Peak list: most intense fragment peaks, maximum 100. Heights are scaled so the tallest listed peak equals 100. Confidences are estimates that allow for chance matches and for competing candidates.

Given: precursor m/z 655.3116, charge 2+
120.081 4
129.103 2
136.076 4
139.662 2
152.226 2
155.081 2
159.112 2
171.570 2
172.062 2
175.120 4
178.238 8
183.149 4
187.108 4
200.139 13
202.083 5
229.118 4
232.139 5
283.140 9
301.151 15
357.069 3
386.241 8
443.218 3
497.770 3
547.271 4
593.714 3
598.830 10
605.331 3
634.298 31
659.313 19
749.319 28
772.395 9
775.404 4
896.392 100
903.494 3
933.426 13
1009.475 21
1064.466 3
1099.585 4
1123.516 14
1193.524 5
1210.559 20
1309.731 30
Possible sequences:
* VSNIFDSWEGR, 99%
Modified residues: none
Elemental formula: C58H84N16O19
Calculated mass: 1308.6099 Da
Error: -0.9 ppm
Share of listed intensity explained: 67%
Cleavages seen: 9 of 10
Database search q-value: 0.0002
From protein: Anaphase-promoting complex subunit 1 (LOC113503926, A0A7E5WM81)
Measured neutral mass: 1308.609 Da
Order not fixed by the main ion series: W8-E9
Matched peaks:
* 120.08 = F immonium
* 159.11 = a2
* 175.12 = y1
* 187.11 = b2
* 202.08 = int(SN)
* 232.14 = y2
* 283.14 = b3-H2O
* 301.15 = b3
* 547.27 = y4
* 634.30 = y5
* 659.31 = b6-NH3
* 749.32 = y6
* 896.39 = y7
* 1009.48 = y8
* 1123.52 = y9
* 1193.52 = y10-NH3
* 1210.56 = y10

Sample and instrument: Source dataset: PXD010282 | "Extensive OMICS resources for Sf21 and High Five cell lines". The study covers Spodoptera frugiperda and Trichoplusia ni. Conditions of this sample: strain: High Five; material: cells; extract: tryptic peptides, high pH reversed-phase prefractionated; method: MaxQuant Andromeda peak list, HCD FTMS. The proteins were cleaved with trypsin. Fragment peaks have been charge-reduced to 1+ wherever their charge could be determined.